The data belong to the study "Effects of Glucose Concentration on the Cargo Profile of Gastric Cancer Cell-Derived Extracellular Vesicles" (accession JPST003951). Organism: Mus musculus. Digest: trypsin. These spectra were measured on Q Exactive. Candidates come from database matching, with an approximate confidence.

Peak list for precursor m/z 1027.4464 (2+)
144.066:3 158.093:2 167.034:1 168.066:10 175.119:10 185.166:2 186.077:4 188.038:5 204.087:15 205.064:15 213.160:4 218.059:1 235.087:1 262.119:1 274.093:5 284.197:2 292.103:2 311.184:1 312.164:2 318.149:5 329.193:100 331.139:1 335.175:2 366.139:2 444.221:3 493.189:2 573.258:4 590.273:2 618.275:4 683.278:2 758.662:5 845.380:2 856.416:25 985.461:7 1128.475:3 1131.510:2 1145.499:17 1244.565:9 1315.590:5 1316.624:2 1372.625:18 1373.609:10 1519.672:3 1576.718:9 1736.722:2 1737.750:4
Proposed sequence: GM(ox)LC(cam)GFGAVC(cam)EPSVEDPGR (prob. 0.99)
Bond coverage: 14 of 18
From protein: Agrin (Agrn, A2ASQ1)
Organism: Mus musculus
Neutral mass: 2052.878 Da
Order not shown by the fragments: G1-M2, P12-V14, P17-G18
Peak annotations:
y1: 175.119
y3: 329.193
y4: 444.221
y5: 573.258
y8: 856.416
y9: 985.461
y10: 1145.499
y11: 1244.565
y12: 1315.590
y13: 1372.625
y14: 1519.672
y15: 1576.718
y16: 1736.722
b2: 205.064
b3: 318.149
y1-NH3: 158.093
y3-H2O: 311.184
y3-NH3: 312.164
y10-NH3: 1128.475
b6-CH4SO: 618.275
internal-C(cam)G: 218.059
internal-GFG: 262.119